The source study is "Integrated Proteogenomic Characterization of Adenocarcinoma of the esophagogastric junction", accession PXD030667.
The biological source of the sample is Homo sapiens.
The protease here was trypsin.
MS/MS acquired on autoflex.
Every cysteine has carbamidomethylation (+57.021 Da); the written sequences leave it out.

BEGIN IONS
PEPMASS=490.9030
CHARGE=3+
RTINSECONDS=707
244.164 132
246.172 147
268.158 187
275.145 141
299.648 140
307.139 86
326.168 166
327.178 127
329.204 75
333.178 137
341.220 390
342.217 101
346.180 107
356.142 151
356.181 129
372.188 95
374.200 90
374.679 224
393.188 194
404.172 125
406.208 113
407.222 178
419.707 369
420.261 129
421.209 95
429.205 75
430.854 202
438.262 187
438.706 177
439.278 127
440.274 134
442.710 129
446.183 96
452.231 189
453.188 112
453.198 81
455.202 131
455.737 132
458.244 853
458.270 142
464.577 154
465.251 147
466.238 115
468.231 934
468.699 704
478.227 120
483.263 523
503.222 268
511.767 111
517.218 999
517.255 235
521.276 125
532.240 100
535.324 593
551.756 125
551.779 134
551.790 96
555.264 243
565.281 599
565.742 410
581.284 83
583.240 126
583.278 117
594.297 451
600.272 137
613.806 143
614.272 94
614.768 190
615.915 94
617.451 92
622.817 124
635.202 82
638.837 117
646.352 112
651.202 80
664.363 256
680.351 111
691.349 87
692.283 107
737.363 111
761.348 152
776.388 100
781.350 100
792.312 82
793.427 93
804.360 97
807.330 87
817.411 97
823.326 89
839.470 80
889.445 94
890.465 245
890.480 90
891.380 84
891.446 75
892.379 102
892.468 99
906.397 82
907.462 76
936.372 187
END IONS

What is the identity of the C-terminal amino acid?
Lysine (K).

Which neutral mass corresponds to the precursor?
Mass (neutral) 1469.687 Da, computed as (m/z − 1.00728) × 3.

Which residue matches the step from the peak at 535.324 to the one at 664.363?
With a residue mass of 129.043, glutamate (E) matches the gap of 129.039.

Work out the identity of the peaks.
517.22 (b8++); 468.23 (b8-H3PO4++); 458.24 (prec-H3PO4+++); 468.70 (b7++); 565.28 (b10-H3PO4++); 535.32 (y5); 483.26 (b4-H3PO4); 565.74 (b9++); 341.22 (y3); 419.71 (b7-H3PO4++); 664.36 (y6); 890.47 (y8); 936.37 (b7); 356.14 (int. PEE); 613.81 (b11-H3PO4++); 244.16 (y2); 420.26 (y4-H2O); 404.17 (b6++); 646.35 (y6-H2O); 776.39 (y7-NH3); 421.21 (int. EPPP); 614.27 (b10++); 807.33 (b6); 453.20 (int. PEEP)

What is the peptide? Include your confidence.
RES[Phospho]KPEEPPPPK - high